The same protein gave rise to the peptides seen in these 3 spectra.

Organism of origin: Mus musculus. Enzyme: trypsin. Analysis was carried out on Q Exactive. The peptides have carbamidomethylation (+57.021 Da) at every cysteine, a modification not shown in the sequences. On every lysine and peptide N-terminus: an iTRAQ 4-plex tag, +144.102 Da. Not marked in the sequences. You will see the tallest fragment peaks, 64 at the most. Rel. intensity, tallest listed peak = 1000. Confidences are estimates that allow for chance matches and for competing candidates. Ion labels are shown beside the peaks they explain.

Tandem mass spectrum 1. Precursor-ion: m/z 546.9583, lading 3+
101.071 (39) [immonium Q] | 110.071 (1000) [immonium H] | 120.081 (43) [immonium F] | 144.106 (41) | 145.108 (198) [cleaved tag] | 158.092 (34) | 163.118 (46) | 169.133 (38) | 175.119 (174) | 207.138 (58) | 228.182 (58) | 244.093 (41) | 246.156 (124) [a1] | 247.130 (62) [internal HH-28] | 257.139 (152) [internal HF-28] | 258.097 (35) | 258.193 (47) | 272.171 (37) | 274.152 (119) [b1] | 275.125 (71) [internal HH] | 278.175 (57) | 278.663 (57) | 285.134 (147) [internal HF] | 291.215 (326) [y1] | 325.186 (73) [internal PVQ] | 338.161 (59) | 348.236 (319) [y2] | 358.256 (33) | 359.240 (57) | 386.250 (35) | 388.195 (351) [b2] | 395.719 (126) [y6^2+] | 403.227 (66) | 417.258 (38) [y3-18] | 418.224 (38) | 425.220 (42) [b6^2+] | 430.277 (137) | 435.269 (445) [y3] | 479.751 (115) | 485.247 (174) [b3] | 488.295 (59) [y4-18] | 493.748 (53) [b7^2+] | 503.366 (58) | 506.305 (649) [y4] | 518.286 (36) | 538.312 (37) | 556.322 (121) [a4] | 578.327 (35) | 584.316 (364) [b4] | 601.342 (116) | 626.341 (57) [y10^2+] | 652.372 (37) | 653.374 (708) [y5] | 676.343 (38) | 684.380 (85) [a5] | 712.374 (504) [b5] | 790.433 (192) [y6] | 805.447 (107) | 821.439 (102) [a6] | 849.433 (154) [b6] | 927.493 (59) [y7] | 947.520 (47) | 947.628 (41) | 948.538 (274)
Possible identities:
  ENPVQHHFASGK, 0.99

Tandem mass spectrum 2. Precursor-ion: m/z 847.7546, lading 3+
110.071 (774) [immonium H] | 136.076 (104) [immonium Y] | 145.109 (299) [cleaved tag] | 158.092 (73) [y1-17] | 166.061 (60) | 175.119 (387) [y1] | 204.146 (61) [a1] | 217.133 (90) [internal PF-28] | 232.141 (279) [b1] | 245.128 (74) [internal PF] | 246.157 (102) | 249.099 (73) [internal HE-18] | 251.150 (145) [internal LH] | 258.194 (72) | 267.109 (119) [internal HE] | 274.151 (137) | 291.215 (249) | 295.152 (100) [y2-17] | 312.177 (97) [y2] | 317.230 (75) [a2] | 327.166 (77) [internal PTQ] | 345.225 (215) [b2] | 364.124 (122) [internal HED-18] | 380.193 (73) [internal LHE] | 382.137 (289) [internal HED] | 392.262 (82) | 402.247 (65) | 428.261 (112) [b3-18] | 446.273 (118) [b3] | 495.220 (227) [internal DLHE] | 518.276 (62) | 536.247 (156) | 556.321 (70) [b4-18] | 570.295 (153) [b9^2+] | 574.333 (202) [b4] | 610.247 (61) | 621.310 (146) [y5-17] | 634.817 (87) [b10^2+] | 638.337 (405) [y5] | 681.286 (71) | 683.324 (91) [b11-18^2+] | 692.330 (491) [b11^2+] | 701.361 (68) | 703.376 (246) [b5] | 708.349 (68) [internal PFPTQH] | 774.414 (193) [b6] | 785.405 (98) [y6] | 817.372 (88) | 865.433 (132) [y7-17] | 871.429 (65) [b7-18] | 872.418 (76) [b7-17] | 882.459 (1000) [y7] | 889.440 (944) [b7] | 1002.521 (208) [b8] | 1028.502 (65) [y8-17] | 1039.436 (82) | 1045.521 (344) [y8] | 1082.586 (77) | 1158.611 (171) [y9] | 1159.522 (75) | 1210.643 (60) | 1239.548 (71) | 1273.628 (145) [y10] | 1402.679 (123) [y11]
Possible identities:
  SITQEADLHEDIYPFPTQHR, 0.99

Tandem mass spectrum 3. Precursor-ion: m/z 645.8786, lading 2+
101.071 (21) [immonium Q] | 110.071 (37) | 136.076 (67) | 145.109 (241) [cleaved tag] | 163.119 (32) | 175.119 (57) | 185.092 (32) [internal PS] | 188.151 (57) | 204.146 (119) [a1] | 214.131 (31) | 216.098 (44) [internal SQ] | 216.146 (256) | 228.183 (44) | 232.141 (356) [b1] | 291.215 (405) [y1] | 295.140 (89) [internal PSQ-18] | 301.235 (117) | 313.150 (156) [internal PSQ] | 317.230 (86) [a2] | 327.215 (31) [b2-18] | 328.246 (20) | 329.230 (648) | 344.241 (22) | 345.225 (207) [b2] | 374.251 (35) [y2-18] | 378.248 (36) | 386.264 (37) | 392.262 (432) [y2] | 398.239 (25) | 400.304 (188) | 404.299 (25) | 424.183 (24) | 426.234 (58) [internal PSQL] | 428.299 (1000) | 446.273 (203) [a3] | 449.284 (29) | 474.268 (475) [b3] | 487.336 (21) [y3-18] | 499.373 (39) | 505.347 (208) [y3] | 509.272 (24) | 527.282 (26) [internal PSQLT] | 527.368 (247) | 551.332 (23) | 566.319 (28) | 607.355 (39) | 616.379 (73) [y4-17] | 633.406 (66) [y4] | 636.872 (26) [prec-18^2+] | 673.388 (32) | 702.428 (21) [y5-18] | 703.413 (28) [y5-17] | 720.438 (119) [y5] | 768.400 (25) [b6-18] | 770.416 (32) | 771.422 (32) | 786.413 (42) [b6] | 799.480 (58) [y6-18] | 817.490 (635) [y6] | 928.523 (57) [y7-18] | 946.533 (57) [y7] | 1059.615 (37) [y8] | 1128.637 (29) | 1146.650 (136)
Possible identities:
  SLEPSQLTK, 0.99

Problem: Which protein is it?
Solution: Leucine rich repeat containing 37A (Lrrc37a, B1AWG4).